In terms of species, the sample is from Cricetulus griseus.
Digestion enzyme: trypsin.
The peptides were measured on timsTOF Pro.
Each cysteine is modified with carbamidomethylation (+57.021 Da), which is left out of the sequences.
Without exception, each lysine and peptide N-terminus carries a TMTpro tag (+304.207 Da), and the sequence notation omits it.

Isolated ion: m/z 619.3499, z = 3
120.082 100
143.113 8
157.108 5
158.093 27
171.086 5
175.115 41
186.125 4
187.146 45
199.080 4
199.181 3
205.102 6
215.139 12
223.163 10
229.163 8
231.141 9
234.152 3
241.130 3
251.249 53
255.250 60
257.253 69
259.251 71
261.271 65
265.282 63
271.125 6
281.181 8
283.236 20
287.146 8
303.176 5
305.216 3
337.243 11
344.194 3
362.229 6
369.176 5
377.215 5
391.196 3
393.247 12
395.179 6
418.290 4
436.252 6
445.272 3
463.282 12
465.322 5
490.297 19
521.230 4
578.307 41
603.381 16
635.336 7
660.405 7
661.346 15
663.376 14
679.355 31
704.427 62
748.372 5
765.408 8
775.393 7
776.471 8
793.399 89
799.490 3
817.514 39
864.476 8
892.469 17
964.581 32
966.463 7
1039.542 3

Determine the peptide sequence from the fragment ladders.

The precursor's neutral mass is 1855.028 Da, given m/z 619.3499 and charge 3+.

From a start of water plus a proton (19.018), the y ions read from the C-terminal end:
y? 377.215: +358.197 = a stretch of undetermined residues
y? 490.297: +113.082 = L/I
y? 603.381: +113.084 = L/I
y? 704.427: +101.046 = T
y? 817.514: +113.087 = L/I
y? 964.581: +147.067 = F
Mass difference, last y ion to MH+: 891.45 = a stretch of undetermined residues

Here is the b series, read from the N-terminus and starting from a proton (1.007):
b1 362.229: +361.222 = G with the terminal +304.21
b2 463.282: +101.053 = T
b3 578.307: +115.025 = D
b4 679.355: +101.048 = T
b5 793.399: +114.044 = N
b6 892.469: +99.070 = V
b7 1039.542: +147.073 = F

Result: GTDTNVFLTLL<358.197>, incomplete where a mass is shown. Leu and Ile weigh the same, so both are written L.

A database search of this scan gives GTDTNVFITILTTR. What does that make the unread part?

358.197 = TTR (calculated 358.196)
Peptide mass: 1855.038 Da (calculated).

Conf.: high
Fragment matches: {"immonium F": 120.082, "y1-H2O": 157.108, "y1-NH3": 158.093, "internal IT": 215.139, "whole tag": 305.216, "b1": 362.229, "y3": 377.215, "b2-H2O": 445.272, "b2": 463.282, "y4": 490.297, "b3": 578.307, "y5": 603.381, "b4-H2O": 661.346, "b4": 679.355, "y6": 704.427, "a5": 765.408, "b5-H2O": 775.393, "b5": 793.399, "y7": 817.514, "a6": 864.476, "b6": 892.469, "y8": 964.581, "b7": 1039.542}